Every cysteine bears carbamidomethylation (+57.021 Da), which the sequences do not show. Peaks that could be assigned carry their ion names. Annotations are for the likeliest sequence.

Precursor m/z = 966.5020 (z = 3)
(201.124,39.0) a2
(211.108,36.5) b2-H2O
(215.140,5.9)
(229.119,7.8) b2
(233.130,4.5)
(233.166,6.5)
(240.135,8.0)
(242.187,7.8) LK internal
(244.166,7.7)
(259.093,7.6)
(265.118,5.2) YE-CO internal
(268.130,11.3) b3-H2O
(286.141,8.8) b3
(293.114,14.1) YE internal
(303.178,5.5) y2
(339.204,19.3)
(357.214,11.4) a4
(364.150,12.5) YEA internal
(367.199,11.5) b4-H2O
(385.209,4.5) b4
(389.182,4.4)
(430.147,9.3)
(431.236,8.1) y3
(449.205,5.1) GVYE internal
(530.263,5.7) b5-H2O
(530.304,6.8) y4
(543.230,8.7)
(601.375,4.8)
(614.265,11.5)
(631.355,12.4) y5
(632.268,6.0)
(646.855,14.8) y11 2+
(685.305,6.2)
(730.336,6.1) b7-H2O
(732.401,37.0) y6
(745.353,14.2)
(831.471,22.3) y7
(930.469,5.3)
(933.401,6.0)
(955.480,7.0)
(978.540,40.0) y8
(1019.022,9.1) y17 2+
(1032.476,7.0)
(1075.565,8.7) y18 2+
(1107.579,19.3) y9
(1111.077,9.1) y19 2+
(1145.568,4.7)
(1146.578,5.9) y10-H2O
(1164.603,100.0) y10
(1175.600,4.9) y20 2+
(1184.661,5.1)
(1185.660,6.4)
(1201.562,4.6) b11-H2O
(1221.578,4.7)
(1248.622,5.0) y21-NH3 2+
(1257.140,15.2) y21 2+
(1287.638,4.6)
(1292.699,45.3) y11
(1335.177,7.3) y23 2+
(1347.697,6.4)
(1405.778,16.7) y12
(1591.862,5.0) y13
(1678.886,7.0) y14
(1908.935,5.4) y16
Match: EVGVYEALKDDSWLKGEFVTTVQQR (confidence 99%)
Molecular formula: C130H201N33O42 | Monoisotopic mass: 2896.4607 Da | Precursor mass error: +8.1 ppm | Share of listed intensity explained: 77% | Bond coverage: 21 of 24 | Protein: Malate dehydrogenase, cytoplasmic (MDH1, P40925) | Location: 206-230 | Protein's organism: Homo sapiens | Residues whose order the peaks leave open: E1-V2, Q24-R25

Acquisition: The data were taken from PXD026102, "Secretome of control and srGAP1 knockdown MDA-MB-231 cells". Species: Homo sapiens. Sample details: strain: MDA-MB-231; material: conditioned medium (secretome); health: breast cancer; time: 48 h conditioning. Protease for the digest: trypsin. The data come from Q Exactive HF.